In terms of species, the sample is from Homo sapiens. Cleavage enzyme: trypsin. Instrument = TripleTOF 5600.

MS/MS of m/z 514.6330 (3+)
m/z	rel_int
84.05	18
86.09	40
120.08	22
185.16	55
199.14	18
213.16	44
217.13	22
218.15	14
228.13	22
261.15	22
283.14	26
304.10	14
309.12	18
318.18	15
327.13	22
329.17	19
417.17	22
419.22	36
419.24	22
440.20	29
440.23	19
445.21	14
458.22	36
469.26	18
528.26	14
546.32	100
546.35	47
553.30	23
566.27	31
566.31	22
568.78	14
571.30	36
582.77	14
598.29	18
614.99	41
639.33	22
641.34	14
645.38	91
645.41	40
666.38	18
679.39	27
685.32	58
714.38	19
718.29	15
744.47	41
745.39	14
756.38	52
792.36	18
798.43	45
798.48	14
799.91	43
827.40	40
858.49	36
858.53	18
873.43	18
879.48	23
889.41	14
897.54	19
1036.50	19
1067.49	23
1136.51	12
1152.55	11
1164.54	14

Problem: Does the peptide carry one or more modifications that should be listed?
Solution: No modification to report.

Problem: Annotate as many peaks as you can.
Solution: y2 +AK (218.15), y5 +SQL (546.32), y6 +V (645.38), y7 +V (744.47), y8 +N (858.49), b4 (458.22), b5 +L (571.30), b7 +LN (798.43), b3-H2O (327.13), b4-H2O (440.20), b5-H2O (553.30), b6-H2O (666.38), b8-H2O (879.48), imm. L/I (86.09)

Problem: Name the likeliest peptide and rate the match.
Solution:
1. ESQLLLNVVSQLAK	confident